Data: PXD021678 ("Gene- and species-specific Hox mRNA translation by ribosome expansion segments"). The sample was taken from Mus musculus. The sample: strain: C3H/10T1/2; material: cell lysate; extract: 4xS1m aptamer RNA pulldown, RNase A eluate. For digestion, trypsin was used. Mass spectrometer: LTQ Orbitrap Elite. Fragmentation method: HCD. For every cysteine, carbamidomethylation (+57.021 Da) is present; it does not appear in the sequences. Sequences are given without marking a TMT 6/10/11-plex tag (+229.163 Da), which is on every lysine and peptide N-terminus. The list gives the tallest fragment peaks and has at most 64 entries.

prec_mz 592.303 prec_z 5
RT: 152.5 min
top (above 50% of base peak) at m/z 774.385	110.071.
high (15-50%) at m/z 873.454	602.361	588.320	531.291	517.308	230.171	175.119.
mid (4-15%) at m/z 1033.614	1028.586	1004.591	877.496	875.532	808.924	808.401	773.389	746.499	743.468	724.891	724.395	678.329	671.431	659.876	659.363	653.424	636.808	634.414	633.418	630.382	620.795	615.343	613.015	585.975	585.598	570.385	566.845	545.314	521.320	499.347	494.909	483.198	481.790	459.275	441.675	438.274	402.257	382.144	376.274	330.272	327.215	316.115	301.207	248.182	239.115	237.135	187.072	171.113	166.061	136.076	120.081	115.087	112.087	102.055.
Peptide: ATGEADVHFDTHEDAVAAMLKDR
Certainty: almost certain
Molecular formula: C121[13C]8H203N33[15N]2O42S
Calculated monoisotopic mass: 2956.4755 Da
Cleavages seen: 15 of 22
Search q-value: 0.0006
Neutral mass: 2956.479 Da
Assigned peaks: 175.119 y1, 481.790 y6^2, 1033.614 y7, 517.308 y7^2, 566.845 y8^2, 602.361 y9^2, 659.876 y10^2, 724.395 y11^2, 301.207 b1, 402.257 b2, 459.275 b3, 588.320 b4, 659.363 b5, 774.385 b6, 873.454 b7, 636.808 b10^2, 585.598 b14^3, 630.382 y3-NH3, 743.468 y4-NH3, 678.329 b11-H2O^2, 171.113 AV internal, 187.072 GE internal, 237.135 VH internal, 239.115 TH internal, 316.115 EAD internal, 102.055 imm E, 110.071 imm H, 112.087 imm R-NH3, 120.081 imm F, 230.171 tag ion, 724.891 y11^2 isotope